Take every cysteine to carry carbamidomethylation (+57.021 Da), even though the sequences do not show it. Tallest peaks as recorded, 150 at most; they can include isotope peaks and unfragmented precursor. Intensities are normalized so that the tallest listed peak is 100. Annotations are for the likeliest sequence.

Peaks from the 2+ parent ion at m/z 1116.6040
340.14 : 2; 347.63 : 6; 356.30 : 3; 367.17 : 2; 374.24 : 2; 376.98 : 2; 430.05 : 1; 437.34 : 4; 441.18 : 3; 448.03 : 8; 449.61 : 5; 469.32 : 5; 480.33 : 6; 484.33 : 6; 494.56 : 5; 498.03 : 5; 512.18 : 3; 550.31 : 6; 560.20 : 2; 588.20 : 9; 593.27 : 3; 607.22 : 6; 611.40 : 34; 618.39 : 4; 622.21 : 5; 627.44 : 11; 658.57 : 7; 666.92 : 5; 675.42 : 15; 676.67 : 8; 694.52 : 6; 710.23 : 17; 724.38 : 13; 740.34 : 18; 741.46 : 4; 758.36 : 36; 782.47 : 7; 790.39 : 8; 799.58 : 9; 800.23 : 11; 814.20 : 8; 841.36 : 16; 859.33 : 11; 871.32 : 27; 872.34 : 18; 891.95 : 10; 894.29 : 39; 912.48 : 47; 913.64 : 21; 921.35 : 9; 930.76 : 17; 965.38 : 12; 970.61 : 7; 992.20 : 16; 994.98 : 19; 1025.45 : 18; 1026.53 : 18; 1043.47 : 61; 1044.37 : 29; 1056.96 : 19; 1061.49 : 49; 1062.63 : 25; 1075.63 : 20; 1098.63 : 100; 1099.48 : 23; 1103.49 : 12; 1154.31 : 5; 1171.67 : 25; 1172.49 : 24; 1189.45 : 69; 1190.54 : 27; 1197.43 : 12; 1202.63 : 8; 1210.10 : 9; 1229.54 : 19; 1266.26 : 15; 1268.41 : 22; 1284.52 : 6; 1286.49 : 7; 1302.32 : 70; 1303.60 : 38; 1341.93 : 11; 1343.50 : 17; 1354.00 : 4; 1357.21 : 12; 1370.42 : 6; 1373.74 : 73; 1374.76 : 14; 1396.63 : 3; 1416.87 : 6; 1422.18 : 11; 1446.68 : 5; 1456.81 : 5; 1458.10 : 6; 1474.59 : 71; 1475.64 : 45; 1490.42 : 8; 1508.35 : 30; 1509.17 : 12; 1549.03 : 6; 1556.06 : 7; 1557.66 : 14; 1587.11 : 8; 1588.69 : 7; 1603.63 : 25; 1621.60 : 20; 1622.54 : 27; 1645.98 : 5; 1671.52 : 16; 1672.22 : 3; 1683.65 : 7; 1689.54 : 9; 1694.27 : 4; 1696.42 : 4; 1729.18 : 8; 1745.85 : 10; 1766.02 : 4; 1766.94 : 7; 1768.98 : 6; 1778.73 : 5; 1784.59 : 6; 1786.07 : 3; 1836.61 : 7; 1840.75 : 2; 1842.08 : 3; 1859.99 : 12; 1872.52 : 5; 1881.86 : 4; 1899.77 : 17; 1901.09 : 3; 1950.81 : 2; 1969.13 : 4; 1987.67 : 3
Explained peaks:
1373.74: y11
1474.59: y12
1302.32: y10
1189.45: y9
1043.47: b10
1061.49: y8
912.48: b9-18
1475.64: y12 M+1
758.36: b7
611.40: y5
1044.37: b10 M+1
871.32: y7
1190.54: y9 M+1
1062.63: y8 M+1
1171.67: b11
1603.63: b14-18
913.64: b9-18 M+1
1621.60: b14
1025.45: b10-18
872.34: y7 M+1
740.34: b7-18
1343.50: b12-18
1899.77: b16
841.36: b8-18
1374.76: y11 M+1
724.38: y6
859.33: b8
1745.85: y15
448.03: y4
1766.94: b15-18
1284.52: y10-18
469.32: b4-18
741.46: b7-18 M+1
1881.86: b16-18
593.27: y5-18
374.24: b3
1840.75: y16-18
430.05: y4-18
Proposed sequence: IIM[Oxidation]IGTLTALQW[Trp->Kynurenin]FIYDSVK (prob. 90%)
Molecular formula: C105H166N22O29S; Calculated mass: 2231.1912 Da; Precursor mass error: +1.0 ppm; Bonds covered: 12 of 18; Organism: Homo sapiens; Observed mass: 2231.193 Da

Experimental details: Sample source (organism): Homo sapiens. Digestion protease: trypsin. Fragment masses are of low resolution, good to about 0.5 m/z.